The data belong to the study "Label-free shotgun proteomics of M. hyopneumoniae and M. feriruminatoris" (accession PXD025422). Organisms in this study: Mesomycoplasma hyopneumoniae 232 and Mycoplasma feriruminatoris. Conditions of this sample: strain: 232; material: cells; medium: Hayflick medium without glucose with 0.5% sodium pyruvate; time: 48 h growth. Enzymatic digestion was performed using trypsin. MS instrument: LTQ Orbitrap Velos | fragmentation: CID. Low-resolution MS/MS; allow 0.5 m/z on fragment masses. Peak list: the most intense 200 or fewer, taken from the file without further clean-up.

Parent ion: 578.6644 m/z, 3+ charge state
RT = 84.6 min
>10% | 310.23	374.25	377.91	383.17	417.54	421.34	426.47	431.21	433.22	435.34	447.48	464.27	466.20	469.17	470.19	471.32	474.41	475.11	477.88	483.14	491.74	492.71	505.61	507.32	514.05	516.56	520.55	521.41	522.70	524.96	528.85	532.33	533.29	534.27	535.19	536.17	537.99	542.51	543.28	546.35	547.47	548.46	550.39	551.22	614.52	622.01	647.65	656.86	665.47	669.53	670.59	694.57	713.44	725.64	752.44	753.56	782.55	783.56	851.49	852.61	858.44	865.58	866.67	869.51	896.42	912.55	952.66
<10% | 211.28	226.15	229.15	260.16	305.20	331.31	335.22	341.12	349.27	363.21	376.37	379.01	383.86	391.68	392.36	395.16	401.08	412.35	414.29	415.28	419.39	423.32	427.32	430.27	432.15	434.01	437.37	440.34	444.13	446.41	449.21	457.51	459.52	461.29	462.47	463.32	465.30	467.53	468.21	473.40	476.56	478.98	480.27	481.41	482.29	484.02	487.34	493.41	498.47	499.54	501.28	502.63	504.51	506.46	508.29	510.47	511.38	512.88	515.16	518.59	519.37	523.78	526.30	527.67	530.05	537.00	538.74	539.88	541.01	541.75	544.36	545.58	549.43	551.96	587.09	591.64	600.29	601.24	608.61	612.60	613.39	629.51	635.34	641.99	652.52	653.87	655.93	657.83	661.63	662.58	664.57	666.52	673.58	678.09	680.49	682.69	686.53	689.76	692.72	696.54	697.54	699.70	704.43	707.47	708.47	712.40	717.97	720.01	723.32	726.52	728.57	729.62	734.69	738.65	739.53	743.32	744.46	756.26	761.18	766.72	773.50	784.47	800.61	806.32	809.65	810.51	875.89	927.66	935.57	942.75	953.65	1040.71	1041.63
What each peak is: 310.23 y2 +YK, 423.32 y3 +I, 665.47 y5 +EI, 752.44 y6 +S, 865.58 y7 +L, 952.66 y8 +S, 440.34 b4, 669.53 b6 +DN, 869.51 b8 +LS, 435.34 b8++, 426.47 b8-H2O++, 483.14 b9-H2O++, 782.55 b7 or y13++, 666.52 y5 M+1, 753.56 y6 M+1, 866.67 y7 M+1, 953.65 y8 M+1
Potential peptides:
1. GLIRDNLSLSEIIYK (99%)
Chemical formula: C78H132N20O24
Theoretical neutral mass: 1732.9723 Da
Explained intensity: 20%
Neutral mass: 1732.971 Da
Order not fixed by the main ion series: G1-R4, D5-N6, E11-I12, Y14-K15